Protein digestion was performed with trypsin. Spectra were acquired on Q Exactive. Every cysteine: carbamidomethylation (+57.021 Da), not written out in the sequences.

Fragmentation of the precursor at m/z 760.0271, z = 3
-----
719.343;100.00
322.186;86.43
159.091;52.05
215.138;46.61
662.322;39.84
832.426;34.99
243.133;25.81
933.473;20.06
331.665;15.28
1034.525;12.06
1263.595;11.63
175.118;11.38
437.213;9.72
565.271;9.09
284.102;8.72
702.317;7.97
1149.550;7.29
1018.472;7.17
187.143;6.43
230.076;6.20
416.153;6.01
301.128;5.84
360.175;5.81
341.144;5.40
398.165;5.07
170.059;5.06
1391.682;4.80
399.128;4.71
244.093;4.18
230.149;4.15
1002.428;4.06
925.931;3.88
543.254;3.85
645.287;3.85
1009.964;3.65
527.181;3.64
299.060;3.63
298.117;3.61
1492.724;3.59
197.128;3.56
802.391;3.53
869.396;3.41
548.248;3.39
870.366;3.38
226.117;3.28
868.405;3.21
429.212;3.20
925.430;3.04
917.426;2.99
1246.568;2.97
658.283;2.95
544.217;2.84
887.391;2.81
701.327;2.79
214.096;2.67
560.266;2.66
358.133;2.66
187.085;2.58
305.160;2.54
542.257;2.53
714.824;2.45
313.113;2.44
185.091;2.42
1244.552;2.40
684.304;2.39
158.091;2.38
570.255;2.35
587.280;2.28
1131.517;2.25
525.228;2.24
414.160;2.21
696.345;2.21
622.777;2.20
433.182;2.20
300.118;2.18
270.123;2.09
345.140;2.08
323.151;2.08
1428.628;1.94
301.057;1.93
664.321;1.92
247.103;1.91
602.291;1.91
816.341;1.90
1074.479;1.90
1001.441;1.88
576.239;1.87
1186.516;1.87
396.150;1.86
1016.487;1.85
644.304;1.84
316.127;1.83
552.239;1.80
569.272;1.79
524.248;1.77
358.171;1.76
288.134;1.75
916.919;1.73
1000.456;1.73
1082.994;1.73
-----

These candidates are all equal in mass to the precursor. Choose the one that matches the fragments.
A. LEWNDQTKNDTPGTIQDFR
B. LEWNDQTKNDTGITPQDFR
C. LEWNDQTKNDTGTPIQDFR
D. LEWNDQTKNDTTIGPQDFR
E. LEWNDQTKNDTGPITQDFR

Answer: D
Matches (b and y ions) = 22 for A, 24 for B, 22 for C, 27 for D and 22 for E.

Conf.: 0.99
Peak annotations:
y1-NH3 158.091
imm W 159.091
y1 175.118
a2 215.138
internal-PQ 226.117
internal-ND 230.076
internal-TK 230.149
b2 243.133
internal-DQ 244.093
internal-EW-CO 288.134
internal-EW-H2O 298.117
internal-WN 301.128
y2-NH3 305.160
internal-EW 316.127
y2 322.186
y5-NH3++ 323.151
y5++ 331.665
internal-PQD 341.144
internal-DQT 345.140
internal-NDQ 358.133
internal-KND 358.171
y6++ 360.175
internal-GPQD 398.165
internal-WND 416.153
b3 429.212
y3 437.213
b4 543.254
y4-NH3 548.248
y4 565.271
b10++ 622.777
b5 658.283
y5 662.322
y12++ 696.345
y6-H2O 701.327
y6-NH3 702.317
b12-H2O++ 714.824
y6 719.343
y14-NH3++ 802.391
y7 832.426
y15++ 868.405
b7-NH3 870.366
b7 887.391
y16-NH3++ 916.919
y16-NH3++ M+1 917.426
y16++ 925.430
y16++ M+1 925.931
y8 933.473
y17-NH3++ 1009.964
y17++ 1018.472
y9 1034.525
y18-NH3++ 1074.479
y18++ 1082.994
y10 1149.550
b10 1244.552
y11-NH3 1246.568
y11 1263.595
y12 1391.682
b12-H2O 1428.628
y13 1492.724